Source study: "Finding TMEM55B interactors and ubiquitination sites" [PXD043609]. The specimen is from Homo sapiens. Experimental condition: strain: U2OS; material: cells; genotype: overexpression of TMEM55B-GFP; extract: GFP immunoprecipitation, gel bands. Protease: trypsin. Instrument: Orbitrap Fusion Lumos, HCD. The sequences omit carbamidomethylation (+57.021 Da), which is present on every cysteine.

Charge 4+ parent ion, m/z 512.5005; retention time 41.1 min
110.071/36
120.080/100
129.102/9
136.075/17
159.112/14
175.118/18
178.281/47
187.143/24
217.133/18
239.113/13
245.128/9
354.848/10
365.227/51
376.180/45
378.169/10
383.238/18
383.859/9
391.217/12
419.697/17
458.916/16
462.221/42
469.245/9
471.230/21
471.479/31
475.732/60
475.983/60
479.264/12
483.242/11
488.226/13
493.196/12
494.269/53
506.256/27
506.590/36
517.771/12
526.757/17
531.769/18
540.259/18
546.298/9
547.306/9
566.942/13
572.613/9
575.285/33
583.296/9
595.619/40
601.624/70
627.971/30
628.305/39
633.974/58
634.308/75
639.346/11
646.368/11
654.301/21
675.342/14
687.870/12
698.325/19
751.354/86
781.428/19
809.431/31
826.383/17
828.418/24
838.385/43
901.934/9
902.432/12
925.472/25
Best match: KDAEM[Oxidation]DRIFANTESYLK (prob. 50%); or none of these (prob. 50%)
Peak identities: y5 639.346, y8 925.472, y15 2+ 902.432, b8 2+ 488.226, b11 2+ 654.301, b16 3+ 634.308, y1-H2O 129.102, Imm-F 120.080, Imm-Y 136.075